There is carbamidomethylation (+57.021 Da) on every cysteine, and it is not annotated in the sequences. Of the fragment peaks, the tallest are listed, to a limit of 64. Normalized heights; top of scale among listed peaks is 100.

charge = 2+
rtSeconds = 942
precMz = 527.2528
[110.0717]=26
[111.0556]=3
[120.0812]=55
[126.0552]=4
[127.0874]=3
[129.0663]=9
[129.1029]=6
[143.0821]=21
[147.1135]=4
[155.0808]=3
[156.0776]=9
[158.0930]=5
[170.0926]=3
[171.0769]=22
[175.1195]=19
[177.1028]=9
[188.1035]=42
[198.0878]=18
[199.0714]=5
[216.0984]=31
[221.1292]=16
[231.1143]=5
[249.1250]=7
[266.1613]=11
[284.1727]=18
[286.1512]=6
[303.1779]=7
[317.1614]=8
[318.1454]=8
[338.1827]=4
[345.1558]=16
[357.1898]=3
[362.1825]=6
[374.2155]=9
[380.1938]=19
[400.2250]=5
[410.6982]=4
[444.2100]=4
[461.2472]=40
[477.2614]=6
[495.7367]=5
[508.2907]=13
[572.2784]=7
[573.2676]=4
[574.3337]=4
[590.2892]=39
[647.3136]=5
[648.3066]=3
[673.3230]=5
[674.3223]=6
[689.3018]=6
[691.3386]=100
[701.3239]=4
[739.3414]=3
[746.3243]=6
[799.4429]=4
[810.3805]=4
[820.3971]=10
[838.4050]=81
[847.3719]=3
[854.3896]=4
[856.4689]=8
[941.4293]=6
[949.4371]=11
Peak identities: imm. F = 120.0812; int(AG) = 129.0663; y1-NH3 = 158.0930; y1 = 175.1195; a2 = 188.1035; b2-H2O = 198.0878; b2-NH3 = 199.0714; b2 = 216.0984; int(TF-CO) = 221.1292; int(TF-H2O) = 231.1143; int(TF) = 249.1250; y3-NH3 = 286.1512; y3 = 303.1779; b3-H2O = 345.1558; y4-NH3 = 357.1898; y4 = 374.2155; y8-H2O^2 = 410.6982; y5 = 461.2472; y6-H2O = 572.2784; y6-NH3 = 573.2676; y6 = 590.2892; y7-H2O = 673.3230; y7 = 691.3386; y8-H2O = 820.3971; y8 = 838.4050
Best candidate: NTFTESAGAR (firm, 99%)
PTMs: none; Elemental formula: C43H68N14O17; Theoretical neutral mass: 1052.4887 Da; Bonds covered: 7 of 9; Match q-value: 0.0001; From protein: Collagen alpha-1(XII) chain (COL12A1, Q99715); Residues: 229-238; Species: Homo sapiens; Stretches of unproven order: N1-T2, G8-A9

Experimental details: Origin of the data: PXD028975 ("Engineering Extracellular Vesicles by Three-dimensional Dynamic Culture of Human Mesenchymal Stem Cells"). The biological source of the sample is Homo sapiens. Conditions of this sample: strain: primary bone marrow mesenchymal stem cells; material: extracellular vesicles from conditioned medium; treatment: 3D dynamic aggregate culture; medium: alpha-MEM with 10% EV-depleted fetal bovine serum; extract: PEG precipitation, S-trap digest, high pH reversed-phase fractionation. The peptides result from digestion with trypsin. Acquisition was done on Q Exactive HF.